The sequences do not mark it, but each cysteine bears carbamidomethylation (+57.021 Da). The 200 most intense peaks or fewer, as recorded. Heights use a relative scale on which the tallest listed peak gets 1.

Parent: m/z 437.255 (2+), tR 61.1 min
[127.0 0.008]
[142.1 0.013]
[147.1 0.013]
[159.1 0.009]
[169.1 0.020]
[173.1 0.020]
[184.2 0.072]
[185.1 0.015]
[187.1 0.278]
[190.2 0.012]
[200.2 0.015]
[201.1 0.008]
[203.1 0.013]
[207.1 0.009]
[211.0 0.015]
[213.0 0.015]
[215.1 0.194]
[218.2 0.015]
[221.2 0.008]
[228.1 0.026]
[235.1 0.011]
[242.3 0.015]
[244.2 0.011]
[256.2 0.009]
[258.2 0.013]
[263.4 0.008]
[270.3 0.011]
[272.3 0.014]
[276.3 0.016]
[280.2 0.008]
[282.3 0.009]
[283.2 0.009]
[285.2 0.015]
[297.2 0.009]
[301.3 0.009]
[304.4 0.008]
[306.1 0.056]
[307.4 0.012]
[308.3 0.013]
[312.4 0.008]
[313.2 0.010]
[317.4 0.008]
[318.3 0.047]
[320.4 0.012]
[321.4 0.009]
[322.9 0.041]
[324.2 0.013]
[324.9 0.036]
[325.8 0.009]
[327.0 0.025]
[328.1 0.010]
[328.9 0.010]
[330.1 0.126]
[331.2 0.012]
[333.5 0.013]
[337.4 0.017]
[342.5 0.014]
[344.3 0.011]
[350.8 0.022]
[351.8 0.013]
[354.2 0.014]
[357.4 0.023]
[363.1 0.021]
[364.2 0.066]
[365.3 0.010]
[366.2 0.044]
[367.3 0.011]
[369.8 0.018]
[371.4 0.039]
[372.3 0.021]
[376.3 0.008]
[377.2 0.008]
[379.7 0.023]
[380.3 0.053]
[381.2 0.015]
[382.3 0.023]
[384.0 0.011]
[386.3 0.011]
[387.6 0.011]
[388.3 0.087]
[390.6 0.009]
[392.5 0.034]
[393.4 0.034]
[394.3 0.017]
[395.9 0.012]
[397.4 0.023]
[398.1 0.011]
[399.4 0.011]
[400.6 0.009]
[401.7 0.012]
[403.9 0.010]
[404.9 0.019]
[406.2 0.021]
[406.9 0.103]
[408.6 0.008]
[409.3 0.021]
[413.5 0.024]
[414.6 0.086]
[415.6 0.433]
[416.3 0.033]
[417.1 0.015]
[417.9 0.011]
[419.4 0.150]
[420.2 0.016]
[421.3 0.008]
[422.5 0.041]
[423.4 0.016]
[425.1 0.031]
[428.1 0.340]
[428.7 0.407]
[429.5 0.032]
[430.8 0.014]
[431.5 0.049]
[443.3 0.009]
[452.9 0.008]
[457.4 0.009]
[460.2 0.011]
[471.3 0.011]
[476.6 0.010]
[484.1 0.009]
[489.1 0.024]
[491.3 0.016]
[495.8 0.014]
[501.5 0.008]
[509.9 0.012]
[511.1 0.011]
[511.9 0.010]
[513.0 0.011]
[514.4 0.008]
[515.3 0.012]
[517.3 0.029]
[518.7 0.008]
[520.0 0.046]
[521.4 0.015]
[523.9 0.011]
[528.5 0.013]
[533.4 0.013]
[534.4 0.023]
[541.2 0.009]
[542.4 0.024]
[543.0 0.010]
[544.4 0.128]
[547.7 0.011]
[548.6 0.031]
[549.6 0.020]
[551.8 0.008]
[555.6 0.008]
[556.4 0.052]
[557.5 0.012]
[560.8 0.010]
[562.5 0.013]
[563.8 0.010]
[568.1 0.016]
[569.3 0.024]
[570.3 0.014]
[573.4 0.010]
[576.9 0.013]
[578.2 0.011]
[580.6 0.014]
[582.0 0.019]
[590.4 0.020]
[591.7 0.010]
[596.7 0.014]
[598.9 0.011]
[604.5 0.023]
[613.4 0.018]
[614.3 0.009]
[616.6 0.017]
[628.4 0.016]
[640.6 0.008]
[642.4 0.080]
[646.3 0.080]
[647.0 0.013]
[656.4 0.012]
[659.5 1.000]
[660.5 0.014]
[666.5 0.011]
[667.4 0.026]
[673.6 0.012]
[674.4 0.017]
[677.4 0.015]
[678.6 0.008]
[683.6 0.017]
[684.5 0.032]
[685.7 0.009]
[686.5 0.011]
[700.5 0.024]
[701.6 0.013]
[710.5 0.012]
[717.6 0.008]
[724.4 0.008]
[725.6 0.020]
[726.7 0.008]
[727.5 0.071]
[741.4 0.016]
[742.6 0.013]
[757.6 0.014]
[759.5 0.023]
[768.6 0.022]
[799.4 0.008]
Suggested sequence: DVDLLK[Carbamyl]K
How sure: medium, 75%
Other contenders: DVDLLKK[Carbamyl] (very low, 10%)
Neutral mass: 872.495 Da
Fragment ions for the first candidate: a2 = 187.1 | b2 = 215.1 | y2 = 318.3 | b3 = 330.1 | p-H2O++ = 428.7 | y3 = 431.5 | y4 = 544.4 | b5 = 556.4 | b5 13C = 557.5 | y5-NH3 = 642.4 | y5 = 659.5 | y5 13C = 660.5 | b6 = 727.5

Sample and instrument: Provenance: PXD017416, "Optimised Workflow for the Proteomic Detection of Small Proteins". The sample originates from Bacillus subtilis subsp. subtilis str. 168. Recorded for this sample: strain: 168 trp+; material: cells; extract: Lys-C digest; method: LTQ Orbitrap Elite, CID. How were the ions fragmented? By CID. The fragment scans are low resolution (about ±0.5 m/z).